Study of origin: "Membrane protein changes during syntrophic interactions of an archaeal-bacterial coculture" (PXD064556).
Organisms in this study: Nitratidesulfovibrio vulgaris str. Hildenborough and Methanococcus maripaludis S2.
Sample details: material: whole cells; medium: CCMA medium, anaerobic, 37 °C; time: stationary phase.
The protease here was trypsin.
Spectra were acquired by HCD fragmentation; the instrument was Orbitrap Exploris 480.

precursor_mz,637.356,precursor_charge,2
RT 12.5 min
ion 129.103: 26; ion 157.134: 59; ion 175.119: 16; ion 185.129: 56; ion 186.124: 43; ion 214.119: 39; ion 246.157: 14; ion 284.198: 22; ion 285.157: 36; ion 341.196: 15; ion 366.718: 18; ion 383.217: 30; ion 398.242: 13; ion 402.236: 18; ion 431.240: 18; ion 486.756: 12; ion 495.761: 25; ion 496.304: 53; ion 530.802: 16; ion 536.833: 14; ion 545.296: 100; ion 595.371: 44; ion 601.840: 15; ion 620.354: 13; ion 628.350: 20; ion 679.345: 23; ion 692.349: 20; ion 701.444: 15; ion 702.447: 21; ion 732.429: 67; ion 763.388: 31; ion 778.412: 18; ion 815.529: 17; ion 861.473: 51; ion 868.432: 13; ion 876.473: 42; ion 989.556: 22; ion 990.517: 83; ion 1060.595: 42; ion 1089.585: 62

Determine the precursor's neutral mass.
Evaluating 2 × (m/z − 1.00728) gives 1272.697 Da.

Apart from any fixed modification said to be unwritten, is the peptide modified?
No.

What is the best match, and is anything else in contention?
{"AIVEEHVLHAR": "99%"}

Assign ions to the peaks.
{"175.119": "y1 +R", "246.157": "y2 +A", "383.217": "y3 +H", "496.304": "y4 +L", "595.371": "y5 +V", "732.429": "y6 +H", "366.718": "y6++", "861.473": "y7 +E", "431.240": "y7++", "990.517": "y8 +E", "495.761": "y8++", "1089.585": "y9 +V", "545.296": "y9++", "601.840": "y10++ +I", "185.129": "b2 +AI", "284.198": "b3 +V", "679.345": "b6 +EEH", "778.412": "b7 +V", "486.756": "y8-H2O++", "157.134": "a2", "628.350": "precursor-H2O++"}

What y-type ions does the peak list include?
y1, y2, y3, y4, y5, y6, y7, y8, y9 and y10.

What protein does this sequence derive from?
HD domain/sensory box protein (DVU_1020, Q72DA9, Nitratidesulfovibrio vulgaris), residues 583 to 593.